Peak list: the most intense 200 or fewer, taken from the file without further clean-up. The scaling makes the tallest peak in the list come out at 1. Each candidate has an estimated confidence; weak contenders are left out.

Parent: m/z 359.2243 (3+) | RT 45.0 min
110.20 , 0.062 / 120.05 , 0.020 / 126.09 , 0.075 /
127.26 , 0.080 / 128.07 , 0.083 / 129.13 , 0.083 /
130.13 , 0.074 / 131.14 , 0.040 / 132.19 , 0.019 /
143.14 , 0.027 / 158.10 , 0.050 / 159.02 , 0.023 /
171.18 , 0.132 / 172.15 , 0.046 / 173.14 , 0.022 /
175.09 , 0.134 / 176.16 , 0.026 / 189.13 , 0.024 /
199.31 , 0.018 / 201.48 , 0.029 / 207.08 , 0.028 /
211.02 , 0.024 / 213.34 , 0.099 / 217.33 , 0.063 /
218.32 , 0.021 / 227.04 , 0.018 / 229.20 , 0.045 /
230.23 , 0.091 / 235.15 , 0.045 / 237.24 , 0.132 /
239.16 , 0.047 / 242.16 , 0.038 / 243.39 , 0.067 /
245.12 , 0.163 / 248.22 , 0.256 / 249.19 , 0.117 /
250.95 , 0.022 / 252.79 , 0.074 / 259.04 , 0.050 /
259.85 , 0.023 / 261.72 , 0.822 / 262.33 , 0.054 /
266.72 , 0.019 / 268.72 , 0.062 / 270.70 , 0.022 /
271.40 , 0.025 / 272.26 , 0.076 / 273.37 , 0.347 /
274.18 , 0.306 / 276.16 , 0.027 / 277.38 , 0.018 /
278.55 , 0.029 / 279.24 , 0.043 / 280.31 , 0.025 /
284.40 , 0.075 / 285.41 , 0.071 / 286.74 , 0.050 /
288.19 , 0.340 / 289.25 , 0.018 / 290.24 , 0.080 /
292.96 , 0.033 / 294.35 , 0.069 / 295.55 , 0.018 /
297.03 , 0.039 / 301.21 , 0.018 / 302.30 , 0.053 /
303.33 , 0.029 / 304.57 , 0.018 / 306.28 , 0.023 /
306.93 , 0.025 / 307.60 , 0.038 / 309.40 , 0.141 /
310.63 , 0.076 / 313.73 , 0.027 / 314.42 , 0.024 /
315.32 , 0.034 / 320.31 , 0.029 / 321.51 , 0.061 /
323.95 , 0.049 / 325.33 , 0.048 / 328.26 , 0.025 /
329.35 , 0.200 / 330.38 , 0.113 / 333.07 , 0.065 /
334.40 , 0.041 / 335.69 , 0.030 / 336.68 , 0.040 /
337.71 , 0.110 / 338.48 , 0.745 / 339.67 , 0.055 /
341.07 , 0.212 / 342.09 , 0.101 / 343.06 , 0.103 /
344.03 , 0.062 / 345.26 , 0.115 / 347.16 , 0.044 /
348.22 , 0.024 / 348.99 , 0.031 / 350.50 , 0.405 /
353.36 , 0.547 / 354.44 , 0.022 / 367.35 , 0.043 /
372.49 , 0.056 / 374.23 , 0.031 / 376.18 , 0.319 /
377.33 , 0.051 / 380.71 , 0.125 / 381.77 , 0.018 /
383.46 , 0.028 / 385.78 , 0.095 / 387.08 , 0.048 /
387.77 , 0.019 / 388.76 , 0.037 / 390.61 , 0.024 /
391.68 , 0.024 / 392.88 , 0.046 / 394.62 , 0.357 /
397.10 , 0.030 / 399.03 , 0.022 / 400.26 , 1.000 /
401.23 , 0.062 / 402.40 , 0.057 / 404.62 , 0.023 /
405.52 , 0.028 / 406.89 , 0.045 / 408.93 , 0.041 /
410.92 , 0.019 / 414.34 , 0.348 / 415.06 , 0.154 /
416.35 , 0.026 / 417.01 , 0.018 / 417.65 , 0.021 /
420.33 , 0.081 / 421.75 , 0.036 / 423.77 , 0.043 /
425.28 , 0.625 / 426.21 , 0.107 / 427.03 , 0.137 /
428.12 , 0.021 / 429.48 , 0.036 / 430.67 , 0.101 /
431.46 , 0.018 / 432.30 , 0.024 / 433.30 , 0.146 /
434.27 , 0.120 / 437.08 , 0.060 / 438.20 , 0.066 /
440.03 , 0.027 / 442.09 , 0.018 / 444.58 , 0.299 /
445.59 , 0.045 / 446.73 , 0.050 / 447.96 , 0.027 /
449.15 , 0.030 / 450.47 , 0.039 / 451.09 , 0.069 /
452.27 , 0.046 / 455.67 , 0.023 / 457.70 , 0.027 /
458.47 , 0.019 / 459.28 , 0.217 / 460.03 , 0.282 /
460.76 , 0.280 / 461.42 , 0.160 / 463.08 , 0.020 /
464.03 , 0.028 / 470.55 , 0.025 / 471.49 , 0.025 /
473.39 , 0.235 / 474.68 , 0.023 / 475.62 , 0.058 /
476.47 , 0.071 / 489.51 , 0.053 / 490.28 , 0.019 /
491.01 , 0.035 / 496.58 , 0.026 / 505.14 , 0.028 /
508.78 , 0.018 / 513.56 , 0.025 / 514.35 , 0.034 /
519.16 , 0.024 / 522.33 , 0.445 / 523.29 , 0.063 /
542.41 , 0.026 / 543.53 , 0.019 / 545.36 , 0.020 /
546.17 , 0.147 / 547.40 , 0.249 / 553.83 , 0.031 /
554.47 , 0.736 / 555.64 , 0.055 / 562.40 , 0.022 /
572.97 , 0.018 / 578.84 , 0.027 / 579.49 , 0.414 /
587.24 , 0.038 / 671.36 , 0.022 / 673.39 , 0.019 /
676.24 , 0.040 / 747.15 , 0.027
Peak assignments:
| m/z | ion |
|---|---|
| 175.09 | y1 |
| 288.19 | y2 |
| 425.28 | y3 |
| 213.34 | y3^2 |
| 522.33 | y4 |
| 261.72 | y4^2 |
| 579.49 | y5 |
| 338.48 | y6^2 |
| 329.35 | b1 |
| 400.26 | b2 |
| 554.47 | b4 |
| 394.62 | b6^2 |
| 385.78 | b6-H2O^2 |
| 353.36 | prec-H2O^3 |
| 401.23 | b2 13C |
| 426.21 | y3 13C |
| 523.29 | y4 13C |
| 555.64 | b4 13C |
Top candidate: (+229.16)-VAPGPHLR
Confidence: confident
Runners-up: none found
Formula: C46[13C]4H83N14[15N]O11 | Cleavages seen: 7 of 7 | Protein: Site-specific DNA-methyltransferase (adenine-specific) (PAPYR_9026, A0ABQ8UGK0) | Position in protein: 390-397 | Protein's organism: Paratrimastix pyriformis | Neutral mass: 1074.651 Da

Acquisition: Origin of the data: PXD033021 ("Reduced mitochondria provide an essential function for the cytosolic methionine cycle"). Origin (species): Paratrimastix pyriformis. Sample conditions: material: cells; tmt channels: differential centrifugation subcellular fractions (LOPIT). The digesting enzyme was trypsin. Measured on Orbitrap Fusion (CID). Fragment masses are of low resolution, good to about 0.5 m/z.